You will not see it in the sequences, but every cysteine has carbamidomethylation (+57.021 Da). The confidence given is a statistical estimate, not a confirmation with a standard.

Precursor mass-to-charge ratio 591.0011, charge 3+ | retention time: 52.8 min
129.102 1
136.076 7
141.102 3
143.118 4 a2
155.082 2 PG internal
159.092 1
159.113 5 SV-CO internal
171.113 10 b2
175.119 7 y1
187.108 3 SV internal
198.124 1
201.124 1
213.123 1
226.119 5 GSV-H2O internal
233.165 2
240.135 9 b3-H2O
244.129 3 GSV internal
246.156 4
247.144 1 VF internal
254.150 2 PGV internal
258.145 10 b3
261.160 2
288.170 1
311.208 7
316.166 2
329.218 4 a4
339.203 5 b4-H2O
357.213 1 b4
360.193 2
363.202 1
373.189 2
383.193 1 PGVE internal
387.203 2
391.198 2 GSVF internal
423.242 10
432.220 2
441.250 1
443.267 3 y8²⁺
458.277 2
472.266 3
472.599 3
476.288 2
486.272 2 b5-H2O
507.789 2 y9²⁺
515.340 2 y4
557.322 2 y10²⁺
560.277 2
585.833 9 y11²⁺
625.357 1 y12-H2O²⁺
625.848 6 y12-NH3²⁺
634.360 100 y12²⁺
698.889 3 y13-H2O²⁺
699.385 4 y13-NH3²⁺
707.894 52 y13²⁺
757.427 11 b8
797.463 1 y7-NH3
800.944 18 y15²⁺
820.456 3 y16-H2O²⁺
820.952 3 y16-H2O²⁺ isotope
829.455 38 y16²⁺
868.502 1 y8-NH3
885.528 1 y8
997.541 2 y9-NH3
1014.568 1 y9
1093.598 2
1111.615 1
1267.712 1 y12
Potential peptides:
1. LGSVFPGVEAGLEALRR, very strong, 99%
Modifications: none; Theoretical neutral mass: 1769.9788 Da; Mass error: +1.5 ppm; Bond coverage: 11 of 16; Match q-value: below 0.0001; Observed mass: 1769.981 Da

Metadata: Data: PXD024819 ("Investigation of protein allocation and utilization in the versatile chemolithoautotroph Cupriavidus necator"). Species: Cupriavidus necator H16. Sample conditions: strain: H16 (DSM 428); genome: GCA_000009285.2; material: whole cells; setting: chemostat steady state; medium: minimal medium, ammonium limitation (fructose carbon source); dilution rate: 0.25 per hour. The proteins underwent trypsin digestion. MS/MS on Q Exactive HF, fragmentation by HCD.